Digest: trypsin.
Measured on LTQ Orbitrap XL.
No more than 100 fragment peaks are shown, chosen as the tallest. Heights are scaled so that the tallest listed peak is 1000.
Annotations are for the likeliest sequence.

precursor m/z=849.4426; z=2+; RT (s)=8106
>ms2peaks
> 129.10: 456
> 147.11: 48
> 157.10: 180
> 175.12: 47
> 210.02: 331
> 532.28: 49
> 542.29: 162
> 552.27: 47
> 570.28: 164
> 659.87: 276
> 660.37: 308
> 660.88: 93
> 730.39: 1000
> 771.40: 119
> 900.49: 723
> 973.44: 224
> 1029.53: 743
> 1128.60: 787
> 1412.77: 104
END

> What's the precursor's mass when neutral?
That works out to 1696.871 Da: (m/z − 1.00728) × 2.

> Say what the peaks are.
129.10 a2
147.11 y1
157.10 b2
532.28 y4
542.29 a7
552.27 b7-H2O
570.28 b7
730.39 y6
771.40 y15++
900.49 y8
1029.53 y9
1128.60 y10

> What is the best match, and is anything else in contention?
GVEGGGLVEGLPTHTFK (confidence 99%)

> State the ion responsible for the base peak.
m/z 730.39 is due to y6, that is, the last 6 residues (PTHTFK), charge 1+.